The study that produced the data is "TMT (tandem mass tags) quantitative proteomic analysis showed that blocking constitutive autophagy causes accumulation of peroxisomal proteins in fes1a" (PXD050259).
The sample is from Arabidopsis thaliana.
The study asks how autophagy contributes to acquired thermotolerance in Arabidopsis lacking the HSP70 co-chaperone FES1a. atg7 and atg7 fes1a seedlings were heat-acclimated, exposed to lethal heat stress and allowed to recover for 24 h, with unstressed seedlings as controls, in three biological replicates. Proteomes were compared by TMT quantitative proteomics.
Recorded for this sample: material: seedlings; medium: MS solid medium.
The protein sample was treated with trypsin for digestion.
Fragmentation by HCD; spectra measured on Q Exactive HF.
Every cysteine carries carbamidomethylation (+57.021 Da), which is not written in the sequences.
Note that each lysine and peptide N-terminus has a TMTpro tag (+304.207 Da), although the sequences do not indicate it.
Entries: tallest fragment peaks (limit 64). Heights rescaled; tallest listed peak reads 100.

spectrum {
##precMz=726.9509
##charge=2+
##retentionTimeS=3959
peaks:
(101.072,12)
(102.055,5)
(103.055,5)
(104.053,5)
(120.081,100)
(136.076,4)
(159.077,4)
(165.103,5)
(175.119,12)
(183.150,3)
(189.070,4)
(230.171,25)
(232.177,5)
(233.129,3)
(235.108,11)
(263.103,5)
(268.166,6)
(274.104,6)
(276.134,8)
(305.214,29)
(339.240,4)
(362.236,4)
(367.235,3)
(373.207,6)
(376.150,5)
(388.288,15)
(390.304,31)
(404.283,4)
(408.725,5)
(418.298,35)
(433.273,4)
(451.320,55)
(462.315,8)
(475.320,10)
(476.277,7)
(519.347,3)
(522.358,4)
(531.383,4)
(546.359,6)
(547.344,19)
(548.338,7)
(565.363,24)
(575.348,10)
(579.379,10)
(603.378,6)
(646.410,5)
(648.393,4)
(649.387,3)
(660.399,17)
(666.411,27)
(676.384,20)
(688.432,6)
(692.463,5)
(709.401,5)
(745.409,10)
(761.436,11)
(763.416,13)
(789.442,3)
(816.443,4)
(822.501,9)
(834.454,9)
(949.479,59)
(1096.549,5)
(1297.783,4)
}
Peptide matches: {"LIDDLQK": 0.98}
PTMs: only the fixed ones
Chemical formula: C53[13C]14H115N11[15N]4O19
Mass error: +1.9 ppm
Share of listed intensity explained: 26%
Bond coverage: 6 of 6
Ion assignments: imm(Q) 101.072 | cleaved tag 305.214 | a1 390.304 | b1 418.298 | y1 451.320 | b2 531.383 | y2 579.379 | b3 646.410 | y3 692.463 | b4 761.436
Likely co-fragmented peptide: IEESADFQMGVTNK (3+), giving b2 547.344 | y2 565.363 | y3 666.411 | b3 676.384 | b4 763.416 | y5 822.501 | b5 834.454 | b6 949.479 | b7 1096.549